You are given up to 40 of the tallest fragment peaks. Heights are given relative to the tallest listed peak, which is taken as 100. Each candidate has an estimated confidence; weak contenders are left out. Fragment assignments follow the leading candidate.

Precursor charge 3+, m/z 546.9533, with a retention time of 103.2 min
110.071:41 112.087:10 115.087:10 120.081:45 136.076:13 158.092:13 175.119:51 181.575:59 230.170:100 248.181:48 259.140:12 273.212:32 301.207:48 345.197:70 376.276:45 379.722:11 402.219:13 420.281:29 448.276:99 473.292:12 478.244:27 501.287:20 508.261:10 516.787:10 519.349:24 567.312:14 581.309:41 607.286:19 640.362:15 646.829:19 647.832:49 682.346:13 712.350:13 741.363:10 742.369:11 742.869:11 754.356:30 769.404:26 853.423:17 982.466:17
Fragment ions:
y_1+: 175.119
y_4+: 478.244
y_5+: 607.286
y_6+: 754.356
y_7+: 853.423
y_8+: 982.466
y_11++: 647.832
b_1+: 345.197
b_2+: 402.219
b_3+: 501.287
b_7++: 516.787
b_8++: 581.309
b_9++: 646.829
b_10++: 682.346
y_1-NH3+: 158.092
y_2-NH3+: 259.140
b_4-NH3+: 640.362
b_5-NH3+: 769.404
a_3+: 473.292
imm R-NH3: 112.087
imm F: 120.081
tag ion: 230.170
Potential peptides:
1) [TMT6plex]-DGVREVFEMATR, probability 99%
Mods: a TMT 6/10/11-plex tag on the N-terminus
Elemental formula: C67[13C]4H116N19[15N]O22S
Monoisotopic mass: 1637.8398 Da
Share of listed intensity explained: 54%
Protein: Transforming protein RhoA (Rhoa, Q9QUI0)
Position in protein: 165-176
Organism: Mus musculus
Neutral mass: 1637.838 Da
Order not fixed by the main ion series: none

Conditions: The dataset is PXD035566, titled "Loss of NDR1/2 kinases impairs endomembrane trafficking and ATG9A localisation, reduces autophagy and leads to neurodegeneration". The biological source of the sample is Mus musculus. Recorded for this sample: strain: C57BL/6J background; material: hippocampus; time: postnatal day 20; extract: total proteome (phospho-enrichment flow-through), high-pH reversed-phase fraction; tmt mix: 5 control and 5 Ndr1/2 double knockout hippocampi; fraction: high-pH fraction 4. For digestion, trypsin was used. Instrument used: Orbitrap Eclipse. Fragmentation used: HCD.